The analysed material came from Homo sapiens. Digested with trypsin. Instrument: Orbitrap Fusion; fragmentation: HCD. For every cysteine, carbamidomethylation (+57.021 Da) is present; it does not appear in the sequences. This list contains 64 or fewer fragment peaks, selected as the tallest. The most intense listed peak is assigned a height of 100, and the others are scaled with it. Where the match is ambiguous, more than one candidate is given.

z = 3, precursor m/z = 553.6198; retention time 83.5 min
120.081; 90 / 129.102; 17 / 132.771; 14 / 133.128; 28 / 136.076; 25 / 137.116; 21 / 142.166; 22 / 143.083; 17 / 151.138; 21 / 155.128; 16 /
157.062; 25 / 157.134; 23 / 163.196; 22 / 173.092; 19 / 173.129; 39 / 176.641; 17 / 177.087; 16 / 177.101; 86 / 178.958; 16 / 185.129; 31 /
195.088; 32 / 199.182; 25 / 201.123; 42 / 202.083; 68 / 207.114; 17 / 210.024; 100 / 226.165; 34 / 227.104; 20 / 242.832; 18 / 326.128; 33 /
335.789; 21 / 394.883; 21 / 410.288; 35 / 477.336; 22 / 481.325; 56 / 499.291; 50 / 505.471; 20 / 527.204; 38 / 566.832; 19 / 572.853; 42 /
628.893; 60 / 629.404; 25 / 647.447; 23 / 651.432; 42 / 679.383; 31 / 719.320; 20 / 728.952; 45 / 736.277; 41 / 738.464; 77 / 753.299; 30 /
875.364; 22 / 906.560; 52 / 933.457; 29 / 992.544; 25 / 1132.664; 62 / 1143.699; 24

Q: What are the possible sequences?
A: SNMGHPEPASGLAALAK(+8) (99%)

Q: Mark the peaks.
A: y(1)-H2O 137.116; y(1) 155.128; b(2) 202.083; y(2) 226.165; internal-MGH 326.128; y(4) 410.288; y(5) 481.325; b(5) 527.204; y(12)^2 566.832; y(7) 651.432; b(7)-NH3 736.277; y(8) 738.464; b(7) 753.299; y(10) 906.560; y(12) 1132.664

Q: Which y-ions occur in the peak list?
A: y1, y2, y4, y5, y7, y8, y10 and y12.

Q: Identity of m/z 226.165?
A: For m/z 226.165, the assignment is y(2): the last 2 residues (AK), charge 1+.

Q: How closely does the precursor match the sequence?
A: Expected m/z 553.6185; deviation +2.3 ppm.